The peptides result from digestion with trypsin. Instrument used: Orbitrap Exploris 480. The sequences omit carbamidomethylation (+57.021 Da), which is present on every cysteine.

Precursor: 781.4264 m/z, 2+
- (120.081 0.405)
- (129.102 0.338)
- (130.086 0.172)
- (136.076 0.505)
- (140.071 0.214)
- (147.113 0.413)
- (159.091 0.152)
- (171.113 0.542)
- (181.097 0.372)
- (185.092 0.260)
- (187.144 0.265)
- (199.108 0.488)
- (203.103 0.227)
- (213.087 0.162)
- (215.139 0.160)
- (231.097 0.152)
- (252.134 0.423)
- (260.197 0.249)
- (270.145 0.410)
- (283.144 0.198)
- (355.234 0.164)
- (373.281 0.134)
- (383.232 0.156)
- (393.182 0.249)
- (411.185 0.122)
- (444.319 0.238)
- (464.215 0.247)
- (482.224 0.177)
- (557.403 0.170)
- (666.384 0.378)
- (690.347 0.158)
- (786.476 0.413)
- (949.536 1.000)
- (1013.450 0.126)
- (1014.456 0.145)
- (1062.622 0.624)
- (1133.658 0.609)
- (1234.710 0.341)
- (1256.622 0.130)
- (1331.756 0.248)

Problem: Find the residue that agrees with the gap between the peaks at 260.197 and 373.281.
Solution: The residue matching the gap of 113.084 is leucine or isoleucine (L/I), residue mass 113.084.

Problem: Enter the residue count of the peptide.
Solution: 14 residues in total.

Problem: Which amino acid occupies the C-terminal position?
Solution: Residue: lysine (K).

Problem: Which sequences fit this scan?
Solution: ETPTALYNDIALLK (confident, 99%)

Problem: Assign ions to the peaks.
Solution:
129.10 y1-H2O
130.09 y1-NH3
136.08 imm Y
147.11 y1
171.11 internal TP-CO
181.10 internal TP-H2O
199.11 internal TP
203.10 a2
213.09 b2-H2O
231.10 b2
252.13 internal PTA-H2O
260.20 y2
270.15 internal PTA
373.28 y3
383.23 internal PTAL
411.19 b4-H2O
444.32 y4
482.22 b5-H2O
557.40 y5
666.38 y12++
786.48 y7
949.54 y8
1062.62 y9
1133.66 y10
1234.71 y11
1331.76 y12

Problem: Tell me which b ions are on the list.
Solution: b2.

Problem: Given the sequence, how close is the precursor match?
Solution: Against the calculated m/z of 781.4272, the error is -1.1 ppm.

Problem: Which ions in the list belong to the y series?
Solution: y1, y2, y3, y4, y5, y7, y8, y9, y10, y11 and y12.